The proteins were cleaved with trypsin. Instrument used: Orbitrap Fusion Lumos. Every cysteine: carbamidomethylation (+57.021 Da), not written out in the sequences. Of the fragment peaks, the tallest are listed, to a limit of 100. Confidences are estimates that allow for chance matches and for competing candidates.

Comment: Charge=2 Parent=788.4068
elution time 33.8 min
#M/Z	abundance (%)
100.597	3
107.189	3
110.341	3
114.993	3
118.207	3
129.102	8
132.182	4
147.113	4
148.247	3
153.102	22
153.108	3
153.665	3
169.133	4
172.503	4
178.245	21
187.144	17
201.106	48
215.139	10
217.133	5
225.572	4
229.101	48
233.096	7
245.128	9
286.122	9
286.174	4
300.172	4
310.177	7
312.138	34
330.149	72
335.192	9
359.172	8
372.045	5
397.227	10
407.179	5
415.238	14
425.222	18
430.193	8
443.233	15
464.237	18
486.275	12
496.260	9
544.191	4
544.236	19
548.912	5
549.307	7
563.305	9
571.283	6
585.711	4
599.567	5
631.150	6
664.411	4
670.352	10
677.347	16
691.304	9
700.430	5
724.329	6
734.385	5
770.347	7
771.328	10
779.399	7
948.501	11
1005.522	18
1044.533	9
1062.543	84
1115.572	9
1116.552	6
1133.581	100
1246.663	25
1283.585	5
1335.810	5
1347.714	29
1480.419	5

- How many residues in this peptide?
  It has 16 residues.

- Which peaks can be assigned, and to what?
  [(147.113, "y1"), (335.192, "y3"), (464.237, "y4"), (563.305, "y5"), (677.347, "y6"), (948.501, "y9"), (1005.522, "y10"), (1062.543, "y11"), (1133.581, "y12"), (1246.663, "y13"), (1347.714, "y14"), (229.101, "b2"), (330.149, "b3"), (443.233, "b4"), (129.102, "y1-H2O"), (1044.533, "y11-H2O"), (1115.572, "y12-H2O"), (1116.552, "y12-NH3"), (312.138, "b3-H2O"), (425.222, "b4-H2O"), (496.260, "b5-H2O"), (201.106, "a2"), (415.238, "a4"), (779.399, "precursor-H2O++"), (187.144, "int TI-CO"), (215.139, "int TI"), (233.096, "int MT"), (286.174, "int TIA"), (430.193, "int NVES")]

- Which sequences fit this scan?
  PMTIAGGGTLNVESTK (0.99)

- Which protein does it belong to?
  Peptidase (CUB97_09605, A0A2M8M370), residues 515 to 530; the same sequence is also encoded elsewhere (other genes: 2).

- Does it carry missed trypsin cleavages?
  Count: 0.

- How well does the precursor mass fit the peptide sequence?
  Error in ppm: +1.0 (calculated m/z 788.4060).